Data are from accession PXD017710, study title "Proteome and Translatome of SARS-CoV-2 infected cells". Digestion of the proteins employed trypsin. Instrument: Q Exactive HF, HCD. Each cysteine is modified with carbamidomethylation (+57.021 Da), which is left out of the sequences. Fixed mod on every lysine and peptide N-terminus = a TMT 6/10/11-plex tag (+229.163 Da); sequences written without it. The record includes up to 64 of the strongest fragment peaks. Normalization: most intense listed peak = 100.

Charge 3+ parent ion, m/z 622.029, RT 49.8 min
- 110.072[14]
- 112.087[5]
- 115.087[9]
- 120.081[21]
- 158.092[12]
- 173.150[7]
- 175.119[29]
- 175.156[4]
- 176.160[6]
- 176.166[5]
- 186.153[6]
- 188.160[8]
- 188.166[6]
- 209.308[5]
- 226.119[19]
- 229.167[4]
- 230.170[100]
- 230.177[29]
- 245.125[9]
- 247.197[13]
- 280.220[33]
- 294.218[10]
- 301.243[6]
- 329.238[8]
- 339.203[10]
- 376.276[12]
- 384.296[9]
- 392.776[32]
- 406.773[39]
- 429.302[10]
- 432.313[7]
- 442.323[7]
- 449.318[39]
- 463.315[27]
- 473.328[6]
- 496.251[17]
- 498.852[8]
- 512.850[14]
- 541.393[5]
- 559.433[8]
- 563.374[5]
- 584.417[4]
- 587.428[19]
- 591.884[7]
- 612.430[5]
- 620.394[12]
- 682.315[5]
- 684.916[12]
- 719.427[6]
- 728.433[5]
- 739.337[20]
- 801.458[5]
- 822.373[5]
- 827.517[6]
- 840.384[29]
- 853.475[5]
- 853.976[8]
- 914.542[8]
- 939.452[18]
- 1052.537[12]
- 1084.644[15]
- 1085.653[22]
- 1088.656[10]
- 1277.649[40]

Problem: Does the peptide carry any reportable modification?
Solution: No modification to report.

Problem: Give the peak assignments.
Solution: 175.119 is y1 | 496.251 is y4 | 682.315 is y6 | 739.337 is y7 | 840.384 is y8 | 939.452 is y9 | 1052.537 is y10 | 1277.649 is y12 | 587.428 is b1 | 294.218 is b1^2 | 406.773 is b3^2 | 463.315 is b4^2 | 512.850 is b5^2 | 563.374 is b6^2 | 591.884 is b7^2 | 620.394 is b8^2 | 684.916 is b9^2 | 728.433 is b10^2 | 158.092 is y1-NH3 | 245.125 is y2-NH3 | 822.373 is y8-H2O | 719.427 is b10-H2O^2 | 559.433 is a1 | 226.119 is internal-PQ | 339.203 is internal-PQL | 112.087 is immonium R-NH3 | 120.081 is immonium F | 230.170 is tag ion

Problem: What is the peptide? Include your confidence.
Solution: KPQLVTGGESFSR
ID confidence: 0.99